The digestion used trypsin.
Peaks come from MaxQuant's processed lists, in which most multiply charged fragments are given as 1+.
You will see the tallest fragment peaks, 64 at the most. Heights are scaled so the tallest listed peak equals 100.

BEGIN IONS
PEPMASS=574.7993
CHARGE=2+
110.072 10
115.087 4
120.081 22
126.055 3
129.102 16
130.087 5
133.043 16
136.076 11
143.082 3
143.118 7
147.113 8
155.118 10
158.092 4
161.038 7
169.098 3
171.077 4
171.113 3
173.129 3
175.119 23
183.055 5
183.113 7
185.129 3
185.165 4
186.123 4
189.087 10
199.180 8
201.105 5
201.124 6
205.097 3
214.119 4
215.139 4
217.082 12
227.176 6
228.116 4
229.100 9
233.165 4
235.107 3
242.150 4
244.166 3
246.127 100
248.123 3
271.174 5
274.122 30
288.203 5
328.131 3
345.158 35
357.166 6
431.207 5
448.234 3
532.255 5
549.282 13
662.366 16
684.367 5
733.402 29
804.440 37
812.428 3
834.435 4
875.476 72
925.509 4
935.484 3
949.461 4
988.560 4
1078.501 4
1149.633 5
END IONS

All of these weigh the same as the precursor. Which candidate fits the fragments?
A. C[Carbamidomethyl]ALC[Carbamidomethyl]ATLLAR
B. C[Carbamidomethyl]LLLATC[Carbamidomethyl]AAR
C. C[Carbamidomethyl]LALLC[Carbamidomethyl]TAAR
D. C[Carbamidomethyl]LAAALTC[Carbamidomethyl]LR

Option D.

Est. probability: 99%
Assignments: 115.087 [internal-AA-CO] | 133.043 [a1] | 143.082 [internal-AA] | 158.092 [y1-NH3] | 175.119 [y1] | 185.129 [internal-LA] | 214.119 [internal-AAA] | 215.139 [internal-LT] | 246.127 [a2] | 271.174 [y2-NH3] | 274.122 [b2] | 288.203 [y2] | 345.158 [b3] | 431.207 [y3-NH3] | 448.234 [y3] | 532.255 [y4-NH3] | 549.282 [y4] | 662.366 [y5] | 733.402 [y6] | 804.440 [y7] | 875.476 [y8] | 988.560 [y9]